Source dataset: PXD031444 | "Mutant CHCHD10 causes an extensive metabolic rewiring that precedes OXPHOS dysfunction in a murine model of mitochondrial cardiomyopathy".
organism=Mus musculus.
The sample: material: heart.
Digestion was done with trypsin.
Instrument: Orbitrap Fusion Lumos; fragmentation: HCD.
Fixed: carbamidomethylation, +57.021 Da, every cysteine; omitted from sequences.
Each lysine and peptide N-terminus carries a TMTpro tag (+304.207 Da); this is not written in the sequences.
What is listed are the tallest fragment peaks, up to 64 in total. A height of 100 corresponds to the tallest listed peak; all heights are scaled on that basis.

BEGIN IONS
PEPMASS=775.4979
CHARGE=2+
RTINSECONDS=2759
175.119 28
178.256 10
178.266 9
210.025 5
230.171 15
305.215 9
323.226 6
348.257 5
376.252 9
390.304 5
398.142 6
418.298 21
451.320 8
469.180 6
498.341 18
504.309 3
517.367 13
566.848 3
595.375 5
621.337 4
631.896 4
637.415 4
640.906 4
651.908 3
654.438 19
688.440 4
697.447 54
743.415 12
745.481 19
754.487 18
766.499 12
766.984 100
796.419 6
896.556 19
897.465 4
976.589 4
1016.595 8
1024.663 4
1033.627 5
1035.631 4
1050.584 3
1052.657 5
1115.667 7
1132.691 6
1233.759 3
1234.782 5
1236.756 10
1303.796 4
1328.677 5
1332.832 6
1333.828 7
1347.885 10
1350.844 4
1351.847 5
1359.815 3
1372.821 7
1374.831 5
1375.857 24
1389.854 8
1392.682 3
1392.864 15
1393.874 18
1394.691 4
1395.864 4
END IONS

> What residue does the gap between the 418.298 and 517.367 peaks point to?
The separation is 99.069, consistent with valine (V) at residue mass 99.068.

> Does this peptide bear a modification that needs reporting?
No, none to report.

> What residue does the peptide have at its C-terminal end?
The residue is arginine (R).

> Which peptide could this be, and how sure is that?
LVHIERPILR (very strong)

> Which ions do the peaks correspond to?
175.119 → y1 +R
498.341 → y4 +PIL
1033.627 → y8
1132.691 → y9 +V
566.848 → y9 2+
418.298 → b1 +L
517.367 → b2 +V
654.438 → b3 +H
896.556 → b5 +IE
1052.657 → b6 +R
631.896 → b8 2+ +PI
1375.857 → b9 +L
688.440 → b9 2+
637.415 → y5-NH3
1016.595 → y8-NH3
1115.667 → y9-NH3
1035.631 → b6-NH3
390.304 → a1
1024.663 → a6
1347.885 → a9
766.499 → p-H2O 2+
766.984 → p-NH3 2+
305.215 → tag ion